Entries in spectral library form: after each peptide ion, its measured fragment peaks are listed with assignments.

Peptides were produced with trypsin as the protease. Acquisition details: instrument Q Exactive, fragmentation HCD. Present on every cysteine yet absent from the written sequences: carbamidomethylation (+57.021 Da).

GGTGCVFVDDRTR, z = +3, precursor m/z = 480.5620
(101.071, 5)
(102.055, 7)
(110.072, 8)
(112.087, 6) <imm R-NH3>
(113.071, 12)
(115.051, 11) <b2>
(115.087, 5)
(120.081, 19) <imm F>
(129.103, 14)
(131.082, 10) <int(GT-CO)>
(133.043, 13) <imm C(cam)>
(136.076, 9)
(141.066, 11) <int(GT-H2O)>
(141.103, 5)
(147.113, 7)
(154.062, 4)
(157.134, 5)
(158.093, 6) <y1-NH3>
(159.077, 11) <int(GT)>
(169.098, 5)
(170.093, 28)
(175.120, 17) <y1>
(198.088, 9) <b3-H2O>
(201.124, 14)
(210.088, 9)
(216.098, 8) <b3>
(216.638, 27) <y3²⁺>
(218.060, 12) <int(GC)>
(219.150, 10) <int(VF-CO)>
(226.120, 9)
(227.116, 14)
(232.113, 14) <int(CV-CO)>
(247.145, 8) <int(VF)>
(255.110, 15) <b4-H2O>
(260.107, 5) <int(CV)>
(263.140, 10)
(272.136, 7) <int(DR)>
(274.152, 100) <y4²⁺>
(276.168, 6) <y2>
(301.097, 6)
(317.127, 7) <int(GCV)>
(331.666, 7) <y5²⁺>
(373.216, 6)
(381.200, 13) <y6²⁺>
(415.142, 6) <b5-H2O>
(432.270, 14) <y3>
(436.544, 10)
(443.263, 7)
(454.734, 64) <y7²⁺>
(455.553, 18)
(474.559, 5) <precursor-H2O³⁺>
(474.894, 7) <precursor-H2O³⁺ isotope>
(504.269, 69) <y8²⁺>
(506.290, 6)
(530.271, 5) <y4-NH3>
(547.301, 7) <y4>
(575.772, 6) <y9-NH3²⁺>
(584.285, 51) <y9²⁺>
(612.795, 92) <y10²⁺>
(645.296, 11) <y5-NH3>
(663.321, 10) <y11²⁺>
(733.361, 5)
(744.363, 8) <y6-NH3>
(891.431, 9) <y7-NH3>
Posterior probability: 99%

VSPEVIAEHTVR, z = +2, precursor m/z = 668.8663
(101.072, 9)
(110.072, 13) <imm H>
(120.081, 15)
(126.055, 61)
(127.039, 8)
(129.103, 21)
(130.087, 10)
(131.082, 8)
(136.076, 9)
(138.055, 76)
(143.119, 10)
(144.066, 12)
(147.113, 16)
(159.077, 15)
(159.114, 15) <a2>
(168.066, 31)
(175.120, 18) <y1>
(185.166, 8)
(186.076, 19)
(187.108, 19) <b2>
(187.145, 13)
(199.108, 34)
(204.087, 77)
(212.104, 11)
(215.140, 16)
(223.156, 11)
(227.103, 97)
(228.136, 16)
(229.119, 16)
(251.151, 8)
(253.131, 9)
(256.093, 15)
(258.145, 11)
(272.173, 12)
(274.104, 33)
(286.177, 19)
(298.178, 8)
(314.137, 12) <int(SPE)>
(315.114, 8)
(317.147, 9)
(326.172, 67) <int(PEV)>
(345.141, 17)
(359.028, 16)
(374.242, 9)
(375.237, 13) <y3>
(413.200, 17) <b4>
(439.257, 9) <int(PEVI)>
(462.767, 11) <y8²⁺>
(512.296, 38) <y4>
(567.309, 8) <y10-NH3²⁺>
(575.816, 100) <y10²⁺>
(619.333, 17) <y11²⁺>
(641.340, 33) <y5>
(712.375, 85) <y6>
(825.461, 83) <y7>
(877.477, 25)
(890.472, 9)
(900.479, 11)
(924.530, 47) <y8>
(990.553, 9)
(1003.508, 10)
(1053.580, 14) <y9>
(1111.569, 11)
(1150.626, 15) <y10>
Posterior probability: 99%

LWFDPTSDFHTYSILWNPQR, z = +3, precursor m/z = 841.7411
(175.119, 20) <y1>
(187.086, 39)
(187.107, 6)
(272.149, 10)
(272.176, 100) <a2>
(289.134, 10)
(300.171, 88) <b2>
(390.686, 13)
(400.230, 40) <y3>
(401.166, 18) <int(DPTS)>
(441.729, 11)
(447.241, 10) <b3>
(514.274, 35) <y4>
(520.246, 25)
(559.303, 12)
(595.242, 15)
(652.845, 12)
(685.280, 17)
(700.354, 29) <y5>
(701.348, 18)
(743.508, 14)
(758.411, 16)
(768.325, 13)
(779.937, 14)
(813.432, 47) <y6>
(823.362, 31)
(878.434, 26)
(933.452, 15)
(945.467, 14)
(972.472, 37) <y16-H2O²⁺>
(981.487, 75) <y16²⁺>
(981.975, 91)
(1013.553, 42) <y8>
(1039.479, 13)
(1058.440, 32)
(1103.519, 12) <y18-H2O²⁺>
(1112.528, 27) <y18²⁺>
(1113.032, 40) <y18²⁺ isotope>
(1171.527, 16)
(1176.617, 40) <y9>
(1177.601, 19)
(1277.667, 65) <y10>
(1278.653, 32)
(1414.719, 33) <y11>
(1562.777, 16)
(1782.457, 13)
(2554.848, 15)
Posterior probability: 99%

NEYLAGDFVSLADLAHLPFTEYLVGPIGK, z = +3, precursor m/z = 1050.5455
(216.098, 21) <a2>
(226.082, 14) <b2-H2O>
(234.099, 5)
(244.093, 62) <b2>
(249.160, 12) <int(YL-CO)>
(254.150, 11) <int(VGP)>
(258.144, 9)
(268.166, 4) <int(GPI)>
(274.119, 7)
(277.155, 8) <int(YL)>
(302.113, 14)
(339.241, 5)
(348.118, 5)
(367.232, 4) <int(LVGP)>
(379.161, 5) <a3>
(389.145, 9) <b3-H2O>
(390.128, 11) <b3-NH3>
(407.156, 100) <b3>
(414.272, 16) <y4>
(470.203, 5)
(471.292, 53) <y5>
(475.220, 5) <int(PFTE)>
(520.240, 18) <b4>
(527.245, 11)
(570.360, 19) <y6>
(591.276, 6) <b5>
(683.444, 9) <y7>
(708.366, 5)
(751.368, 5) <int(PFTEYL)>
(821.453, 7) <y15²⁺>
(846.514, 6) <y8>
(971.503, 5)
(989.497, 5)
(1071.087, 7) <y20²⁺>
(1071.582, 12) <y20²⁺ isotope>
(1120.625, 6) <y21²⁺>
(1126.562, 7)
(1194.168, 6)
(1194.659, 10)
(1197.595, 9)
(1239.637, 11)
(1252.170, 7)
(1252.640, 5)
(1280.188, 22) <y24²⁺>
(1310.671, 14)
(1315.705, 26) <y25²⁺>
(1320.719, 66) <y12>
(1372.238, 11) <y26²⁺>
(1372.740, 21) <y26²⁺ isotope>
(1423.737, 6)
(1433.806, 18) <y13>
(1435.827, 5)
(1454.269, 12)
(1570.869, 18) <y14>
(1571.863, 20) <y14 isotope>
(1641.892, 11) <y15>
(1755.010, 5)
(1870.031, 5)
(1870.987, 6)
(1941.044, 5) <y18>
(1942.028, 6)
(2061.027, 5)
(2089.037, 5)
(2160.100, 5)
Posterior probability: 99%